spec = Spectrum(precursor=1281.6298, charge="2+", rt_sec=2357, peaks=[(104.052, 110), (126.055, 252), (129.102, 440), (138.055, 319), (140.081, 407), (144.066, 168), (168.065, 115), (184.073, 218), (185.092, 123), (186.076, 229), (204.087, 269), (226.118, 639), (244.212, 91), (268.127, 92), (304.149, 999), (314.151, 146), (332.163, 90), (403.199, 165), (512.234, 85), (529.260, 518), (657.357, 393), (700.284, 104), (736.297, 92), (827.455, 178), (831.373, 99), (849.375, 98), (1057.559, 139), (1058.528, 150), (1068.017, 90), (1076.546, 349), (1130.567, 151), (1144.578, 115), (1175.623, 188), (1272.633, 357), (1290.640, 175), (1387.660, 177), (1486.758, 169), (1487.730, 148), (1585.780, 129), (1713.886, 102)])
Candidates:
#1 LSMAMDSLKVVDQSTEGLKPQPST [0.90]
Modified residues: none; Elemental formula: C108H184N28O39S2; Theoretical neutral mass: 2561.2717 Da; Precursor mass error: -10.4 ppm; Explained intensity: 67%; Bond coverage: 14 of 23; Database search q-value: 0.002; Species: Diaphorina citri; Neutral mass: 2561.245 Da; Order not fixed by the main ion series: L1-M3, M5-S7, T15-E16, G17-L18, P20-Q21, P22-T24
Ions assigned:
104.052 → imm M
185.092 → internal-PS
226.118 → internal-PQ
304.149 → y3
314.151 → b3-H2O
332.163 → b3
403.199 → b4
512.234 → y5-NH3
529.260 → y5
657.357 → y6
736.297 → b7
827.455 → y8
831.373 → b8-H2O
849.375 → b8
1057.559 → y10
1058.528 → b10-H2O
1076.546 → b10
1144.578 → y11
1175.623 → b11
1272.633 → y12
1290.640 → b12
1387.660 → y13
1486.758 → y14
1487.730 → b14-H2O
1585.780 → y15
1713.886 → y16

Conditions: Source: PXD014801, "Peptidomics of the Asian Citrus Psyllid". organism=Diaphorina citri. Was there a digestion step? No, the peptides were measured without protease treatment. Spectra were acquired on Orbitrap Fusion Lumos.